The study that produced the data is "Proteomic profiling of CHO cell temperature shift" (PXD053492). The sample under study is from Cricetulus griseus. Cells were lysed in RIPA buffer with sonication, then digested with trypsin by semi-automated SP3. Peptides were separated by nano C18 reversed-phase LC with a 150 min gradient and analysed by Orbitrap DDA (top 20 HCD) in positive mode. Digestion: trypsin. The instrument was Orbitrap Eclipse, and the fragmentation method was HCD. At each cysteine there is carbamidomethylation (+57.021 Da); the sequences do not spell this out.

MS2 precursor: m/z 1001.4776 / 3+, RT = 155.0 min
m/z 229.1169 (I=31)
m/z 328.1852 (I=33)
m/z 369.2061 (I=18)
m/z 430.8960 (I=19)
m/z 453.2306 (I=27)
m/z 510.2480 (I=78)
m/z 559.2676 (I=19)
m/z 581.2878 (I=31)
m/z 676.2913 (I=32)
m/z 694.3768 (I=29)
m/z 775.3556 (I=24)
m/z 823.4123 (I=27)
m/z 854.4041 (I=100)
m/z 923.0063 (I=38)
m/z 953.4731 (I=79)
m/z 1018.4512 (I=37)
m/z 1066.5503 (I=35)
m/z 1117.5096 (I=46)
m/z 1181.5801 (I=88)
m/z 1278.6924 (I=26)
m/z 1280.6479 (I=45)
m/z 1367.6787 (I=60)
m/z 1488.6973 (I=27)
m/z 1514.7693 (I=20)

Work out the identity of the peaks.
453.2306: y3
510.2480: y4
581.2878: y5
694.3768: y6
854.4041: y7
953.4731: y8
1066.5503: y9
1181.5801: y10
1280.6479: y11
1367.6787: y12
1514.7693: y13
229.1169: b2
676.2913: b6
775.3556: b7
1018.4512: b9
1117.5096: b10
1488.6973: b13
328.1852: int(VDI)

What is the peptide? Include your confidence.
1) VEFDNAVDQVLEEFSVDIVCLAGFMR - secure, 99%

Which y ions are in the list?
y3, y4, y5, y6, y7, y8, y9, y10, y11, y12 and y13.

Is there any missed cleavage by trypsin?
There are none.

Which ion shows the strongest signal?
Ion y7 is the peak at m/z 854.4041: the last 7 residues (CLAGFMR), charge 1+.